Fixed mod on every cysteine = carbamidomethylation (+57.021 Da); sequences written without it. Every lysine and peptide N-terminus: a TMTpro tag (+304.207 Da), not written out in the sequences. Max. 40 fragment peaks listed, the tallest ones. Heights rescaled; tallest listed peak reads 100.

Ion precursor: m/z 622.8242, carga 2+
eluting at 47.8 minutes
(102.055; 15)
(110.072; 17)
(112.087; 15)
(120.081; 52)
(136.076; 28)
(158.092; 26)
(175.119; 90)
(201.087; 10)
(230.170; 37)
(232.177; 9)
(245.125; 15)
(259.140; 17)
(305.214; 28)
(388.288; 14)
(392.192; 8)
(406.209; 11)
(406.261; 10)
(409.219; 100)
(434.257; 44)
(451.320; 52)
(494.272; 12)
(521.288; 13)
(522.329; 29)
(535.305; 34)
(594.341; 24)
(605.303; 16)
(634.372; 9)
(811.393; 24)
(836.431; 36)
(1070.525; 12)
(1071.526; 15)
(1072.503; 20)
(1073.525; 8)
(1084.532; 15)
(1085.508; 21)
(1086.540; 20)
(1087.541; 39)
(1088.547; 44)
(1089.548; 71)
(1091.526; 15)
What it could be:
- ESLSDFSR - 98%
Modified residues: only the fixed ones
Molecular formula: C47[13C]7H86N12[15N]2O19
Mass error: -2.5 ppm
Share of listed intensity explained: 47%
Backbone bonds with an ion: 5 of 7
Interpreted peaks:
409.219  y3
175.119  y1
120.081  imm. F
434.257  b1
836.431  b5
305.214  whole tag
158.092  y1-NH3
811.393  y7
1071.526  b7 isotope
112.087  imm. R-NH3
102.055  imm. E
245.125  y2-NH3
521.288  b2
1070.525  b7
406.261  a1
634.372  b3
392.192  y3-NH3

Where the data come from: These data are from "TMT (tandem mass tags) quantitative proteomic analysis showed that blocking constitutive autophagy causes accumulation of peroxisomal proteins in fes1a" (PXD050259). The sample is from Arabidopsis thaliana. Recorded for this sample: material: seedlings; medium: MS solid medium. The digesting enzyme was trypsin. Acquisition details: instrument Q Exactive HF, fragmentation HCD.